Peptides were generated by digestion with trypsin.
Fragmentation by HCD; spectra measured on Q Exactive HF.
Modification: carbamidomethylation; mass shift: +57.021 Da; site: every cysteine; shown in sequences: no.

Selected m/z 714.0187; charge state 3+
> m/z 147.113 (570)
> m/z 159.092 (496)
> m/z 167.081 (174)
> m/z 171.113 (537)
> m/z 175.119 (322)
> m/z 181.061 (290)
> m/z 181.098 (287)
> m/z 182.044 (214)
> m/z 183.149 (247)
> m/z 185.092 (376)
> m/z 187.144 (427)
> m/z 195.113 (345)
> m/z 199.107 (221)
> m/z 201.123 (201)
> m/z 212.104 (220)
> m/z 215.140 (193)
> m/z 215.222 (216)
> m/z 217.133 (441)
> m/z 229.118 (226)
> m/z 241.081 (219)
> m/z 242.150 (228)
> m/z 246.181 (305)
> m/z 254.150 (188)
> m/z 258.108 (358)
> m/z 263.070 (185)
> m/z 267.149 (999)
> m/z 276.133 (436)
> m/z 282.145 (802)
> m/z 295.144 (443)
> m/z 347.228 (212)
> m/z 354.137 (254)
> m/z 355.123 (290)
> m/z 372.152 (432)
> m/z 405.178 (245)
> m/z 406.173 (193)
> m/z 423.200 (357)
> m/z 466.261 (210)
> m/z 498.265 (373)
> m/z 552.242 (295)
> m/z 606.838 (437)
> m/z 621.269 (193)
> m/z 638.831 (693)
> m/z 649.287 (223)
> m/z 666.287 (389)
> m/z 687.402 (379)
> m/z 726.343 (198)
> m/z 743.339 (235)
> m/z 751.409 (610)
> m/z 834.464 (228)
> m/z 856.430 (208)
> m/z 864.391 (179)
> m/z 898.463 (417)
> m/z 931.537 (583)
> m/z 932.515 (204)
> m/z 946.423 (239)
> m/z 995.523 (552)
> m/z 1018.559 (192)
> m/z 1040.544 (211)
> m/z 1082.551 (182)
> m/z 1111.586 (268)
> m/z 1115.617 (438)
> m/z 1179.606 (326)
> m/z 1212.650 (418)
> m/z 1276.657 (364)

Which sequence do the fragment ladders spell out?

The neutral mass of the precursor (m/z 714.0187, 3+) is 2139.034 Da.

For the y series, read from the C-terminus and start from water plus a proton (19.018):
y1 147.113: +128.095 = K
y2 246.181: +99.068 = V
y3 347.228: +101.047 = T
y? 751.409: +404.181 = a stretch that the mass alone does not identify
y? 898.463: +147.054 = F
y? 995.523: +97.060 = P
y? 1082.551: +87.028 = S
y? 1179.606: +97.055 = P
y? 1276.657: +97.051 = P
Gap from the last y ion to MH+: 863.38 = a stretch that the mass alone does not identify

The b ions, taken from the N-terminus, build up from a proton (1.007):
b2 295.144: +294.137 = perhaps F + F
b3 423.200: +128.056 = Q
b4 552.242: +129.042 = E
b5 666.287: +114.045 = N
b7 864.391: +198.104 = a gap that could be P + T

Together the steps give <294.137>QEN<198.104>PPSPF<404.181>TVK, with each open stretch written as its mass.

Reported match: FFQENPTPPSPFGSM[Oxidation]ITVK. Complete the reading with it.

FF accounts for the 294.137 gap (calc. 294.137).
PT accounts for the 198.104 gap (calc. 198.100).
GSM[Oxidation]I accounts for the 404.181 gap (calc. 404.173).
Whole peptide: calculated 2139.035 Da, measured 2139.034.

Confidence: 99%
Interpreted peaks:
- a2, 267.149
- int PPS, 282.145
- y12++, 638.831
- y7, 751.409
- y1, 147.113
- y9, 995.523
- b2, 295.144
- y12-CH4SO++, 606.838
- int QEN, 372.152
- y8, 898.463
- b5, 666.287
- y7-CH4SO, 687.402
- y9++, 498.265
- y12, 1276.657
- b3, 423.200
- y11, 1179.606
- y2, 246.181
- b4, 552.242
- int QEN-H2O, 354.137
- int FQE, 405.178
- y3, 347.228
- b3-NH3, 406.173
- y10-CH4SO, 1018.559
- y10, 1082.551
- b7, 864.391